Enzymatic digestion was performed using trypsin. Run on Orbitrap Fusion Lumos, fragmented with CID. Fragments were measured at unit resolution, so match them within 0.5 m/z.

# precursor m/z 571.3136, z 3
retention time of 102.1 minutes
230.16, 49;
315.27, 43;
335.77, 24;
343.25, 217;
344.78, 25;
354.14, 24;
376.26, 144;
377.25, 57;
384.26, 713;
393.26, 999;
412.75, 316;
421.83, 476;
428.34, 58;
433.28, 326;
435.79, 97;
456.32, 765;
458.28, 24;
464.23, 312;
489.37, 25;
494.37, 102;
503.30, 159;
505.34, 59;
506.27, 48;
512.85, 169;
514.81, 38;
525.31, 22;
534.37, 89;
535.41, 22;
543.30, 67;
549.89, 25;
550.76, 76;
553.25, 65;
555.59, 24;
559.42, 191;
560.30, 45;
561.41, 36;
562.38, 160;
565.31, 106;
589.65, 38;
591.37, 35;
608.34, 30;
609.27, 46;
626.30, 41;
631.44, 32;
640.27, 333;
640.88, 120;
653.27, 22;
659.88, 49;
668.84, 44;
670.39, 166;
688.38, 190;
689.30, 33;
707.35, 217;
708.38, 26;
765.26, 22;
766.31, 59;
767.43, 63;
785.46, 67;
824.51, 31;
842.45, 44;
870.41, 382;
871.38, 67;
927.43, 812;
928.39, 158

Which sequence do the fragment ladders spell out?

Given a precursor m/z of 571.3136 and a charge of 3+, the neutral mass equals 1710.919 Da.

From a start of water plus a proton (19.018), the y ions read from the C-terminal end:
y1 376.26: +357.24 = K(+229.16)
y2 433.28: +57.02 = G
y3 534.37: +101.09 = T
y4 591.37: +57.00 = G
y5 688.38: +97.01 = P
y6 785.46: +97.08 = P
y7 842.45: +56.99 = G
Step from the final y ion to the whole peptide (MH+): 869.48 = residues not identified by this step

The b ladder begins at 1.007 (a proton) and is read from the N-terminus:
b ion 707.35: +706.34 = residues not identified by this step
b ion 870.41: +163.06 = Y
b ion 927.43: +57.02 = G

The steps fix [706.34]YGPPGTGK(tmt), where a mass stands for residues that they leave open.

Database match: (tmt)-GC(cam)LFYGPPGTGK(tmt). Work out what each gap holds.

The gap of 706.34 is (tmt)-GC(cam)LF, calculated 706.368.
The whole peptide comes to 1710.917 Da, against 1710.919 measured.

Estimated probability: 0.99
Peak labels: {"376.26": "y1", "393.26": "y6 2+", "421.83": "y7 2+", "433.28": "y2", "435.79": "b5 2+", "464.23": "b6 2+", "494.37": "y8-H2O 2+", "503.30": "y8 2+", "512.85": "b7 2+", "534.37": "y3", "535.41": "y3 M+1", "565.31": "p-H2O 3+", "591.37": "y4", "640.27": "b10 2+", "668.84": "b11 2+", "670.39": "y5-H2O", "688.38": "y5", "707.35": "b4", "708.38": "b4 M+1", "767.43": "y6-H2O", "785.46": "y6", "824.51": "y7-H2O", "842.45": "y7", "870.41": "b5", "871.38": "b5 M+1", "927.43": "b6", "928.39": "b6 M+1"}